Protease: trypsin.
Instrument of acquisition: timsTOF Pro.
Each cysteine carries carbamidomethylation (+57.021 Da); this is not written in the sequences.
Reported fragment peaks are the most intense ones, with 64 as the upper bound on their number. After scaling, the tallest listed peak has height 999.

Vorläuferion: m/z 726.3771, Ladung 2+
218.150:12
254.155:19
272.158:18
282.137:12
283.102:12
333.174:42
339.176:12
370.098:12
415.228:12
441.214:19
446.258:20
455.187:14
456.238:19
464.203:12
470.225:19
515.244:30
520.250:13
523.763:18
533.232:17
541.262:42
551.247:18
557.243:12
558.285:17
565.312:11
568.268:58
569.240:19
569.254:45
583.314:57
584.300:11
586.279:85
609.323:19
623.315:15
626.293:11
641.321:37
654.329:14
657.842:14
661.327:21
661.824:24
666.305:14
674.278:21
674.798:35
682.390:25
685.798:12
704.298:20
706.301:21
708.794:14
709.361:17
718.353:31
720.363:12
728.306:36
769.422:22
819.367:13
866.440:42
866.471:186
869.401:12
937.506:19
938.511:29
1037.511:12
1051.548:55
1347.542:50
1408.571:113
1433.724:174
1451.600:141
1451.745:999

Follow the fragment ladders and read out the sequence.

In neutral form, the 2+ precursor at m/z 726.3771 has a mass of 1450.740 Da.

y ladder, starting at 19.018 for water plus a proton, read from the C-terminus:
y2 218.150: +199.132 = a gap that fits A + K (order open)
y3 333.174: +115.024 = D
y4 446.258: +113.084 = L/I
y5 583.314: +137.056 = H
y6 682.390: +99.076 = V
y7 769.422: +87.032 = S
y8 866.471: +97.049 = P
y9 937.506: +71.035 = A
y10 1051.548: +114.042 = N
What remains between the final y ion and the whole peptide (MH+)? 400.20 = unidentified residues

From a start of one proton (1.007), the b ions read from the N-terminal end:
b ion 272.158: +271.151 = unidentified residues
b ion 515.244: +243.086 = a gap that fits D + Q, or E + N, or G + W (order open)
b ion 586.279: +71.035 = A

The complement of y 1051.548 lies 129.05 from b 272.158: E

So far the sequence reads {271.151}ENAPSVHLD{199.132}, with masses in place of the unread parts. Read L as L or I.

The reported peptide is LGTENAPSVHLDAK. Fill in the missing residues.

The gap of 271.151 is LGT, calculated 271.153.
The gap of 199.132 is AK, calculated 199.132.
The peptide's calculated mass is 1450.742 Da.

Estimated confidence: 99%
What each peak is:
218.150 → y(2)
272.158 → b(3)
333.174 → y(3)
446.258 → y(4)
515.244 → b(5)
558.285 → a(6)
565.312 → y(5)-H2O
568.268 → b(6)-H2O
569.254 → b(6)-NH3
583.314 → y(5)
586.279 → b(6)
641.321 → y(12)++
661.327 → y(13)-NH3++
661.824 → y(13)-NH3++ isotope
666.305 → b(7)-NH3
682.390 → y(6)
769.422 → y(7)
866.471 → y(8)
937.506 → y(9)
1051.548 → y(10)
1451.745 → parent